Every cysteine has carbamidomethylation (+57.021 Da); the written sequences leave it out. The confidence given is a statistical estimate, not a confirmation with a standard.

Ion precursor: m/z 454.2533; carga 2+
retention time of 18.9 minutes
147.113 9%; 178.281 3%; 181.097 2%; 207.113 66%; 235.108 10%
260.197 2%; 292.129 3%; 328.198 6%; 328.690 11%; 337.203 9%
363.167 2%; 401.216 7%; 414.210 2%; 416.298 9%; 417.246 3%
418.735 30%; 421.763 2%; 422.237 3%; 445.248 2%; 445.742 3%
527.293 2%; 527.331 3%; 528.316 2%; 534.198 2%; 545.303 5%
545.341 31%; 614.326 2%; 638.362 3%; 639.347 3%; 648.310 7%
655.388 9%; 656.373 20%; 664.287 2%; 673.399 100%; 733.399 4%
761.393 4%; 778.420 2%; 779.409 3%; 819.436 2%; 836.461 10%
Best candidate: AYQERLK - 99%
Modifications: none
Chemical formula: C40H66N12O12
Precursor error: -0.3 ppm
Cleavages seen: 6 of 6
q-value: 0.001
Neutral mass: 906.492 Da
Order taken from the database: none
Fragment matches:
* 673.399 = y5
* 207.113 = a2
* 545.341 = y4
* 418.735 = y6 2+
* 656.373 = y5-NH3
* 328.690 = y5-NH3 2+
* 836.461 = y6
* 235.108 = b2
* 337.203 = y5 2+
* 416.298 = y3
* 147.113 = y1
* 655.388 = y5-H2O
* 648.310 = b5
* 328.198 = y5-H2O 2+
* 761.393 = b6
* 733.399 = a6
* 445.742 = precursor-NH3 2+
* 527.331 = y4-H2O
* 292.129 = internal YQ
* 414.210 = internal QER
* 260.197 = y2
* 445.248 = precursor-H2O 2+
* 527.293 = internal QERL
* 528.316 = y4-NH3
* 363.167 = b3
* 819.436 = y6-NH3

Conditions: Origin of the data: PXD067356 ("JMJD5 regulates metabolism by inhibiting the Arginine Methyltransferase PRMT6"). Species listed for the study: Homo sapiens and Mus musculus. The sample: genotype: JMJD5 catalytically dead mutant. Peptides were generated by digestion with trypsin. Recorded with HCD fragmentation (instrument: Orbitrap Fusion Lumos).